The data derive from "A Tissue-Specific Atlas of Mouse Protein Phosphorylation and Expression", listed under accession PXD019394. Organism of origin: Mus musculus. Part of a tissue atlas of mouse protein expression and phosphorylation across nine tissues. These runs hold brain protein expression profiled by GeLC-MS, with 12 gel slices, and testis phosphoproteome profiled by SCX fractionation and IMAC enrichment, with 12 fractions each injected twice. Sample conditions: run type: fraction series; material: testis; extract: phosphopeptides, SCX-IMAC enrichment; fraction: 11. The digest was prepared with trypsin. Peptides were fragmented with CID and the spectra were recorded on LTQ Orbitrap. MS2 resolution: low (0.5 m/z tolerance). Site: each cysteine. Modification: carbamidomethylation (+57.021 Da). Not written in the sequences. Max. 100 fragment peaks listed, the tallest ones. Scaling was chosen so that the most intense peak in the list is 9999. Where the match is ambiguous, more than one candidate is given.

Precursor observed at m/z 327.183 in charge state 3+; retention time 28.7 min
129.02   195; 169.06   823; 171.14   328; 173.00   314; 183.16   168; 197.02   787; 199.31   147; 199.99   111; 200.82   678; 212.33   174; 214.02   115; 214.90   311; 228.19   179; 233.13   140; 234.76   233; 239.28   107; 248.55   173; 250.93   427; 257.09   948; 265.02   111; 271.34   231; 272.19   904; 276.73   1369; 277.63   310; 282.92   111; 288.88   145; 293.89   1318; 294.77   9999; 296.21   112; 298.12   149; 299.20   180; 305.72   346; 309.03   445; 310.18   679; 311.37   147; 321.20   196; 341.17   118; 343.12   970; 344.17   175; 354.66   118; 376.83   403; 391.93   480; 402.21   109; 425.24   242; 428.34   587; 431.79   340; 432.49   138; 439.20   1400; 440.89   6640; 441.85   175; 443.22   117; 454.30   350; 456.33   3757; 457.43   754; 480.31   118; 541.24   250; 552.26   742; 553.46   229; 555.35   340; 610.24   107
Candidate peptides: {"VKTVIS(ph)PR": "99%"}
Calculated mass: 978.5263 Da; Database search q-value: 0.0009; Protein match: Serine/arginine repetitive matrix protein 2 (Srrm2, Q8BTI8); Location: 893-900; Species: Mus musculus; Observed mass: 978.527 Da; Residues whose order the peaks leave open: T3-V4, P7-R8
Peak labels: 272.19 y2, 439.20 y3, 552.26 y4, 276.73 y4²⁺, 376.83 y6²⁺, 440.89 y7²⁺, 428.34 b4, 214.90 b4²⁺, 271.34 b5²⁺, 171.14 y3-H3PO4²⁺, 454.30 y4-H3PO4, 391.93 y7-H3PO4²⁺, 305.72 b6-H3PO4²⁺, 294.77 precursor-H3PO4³⁺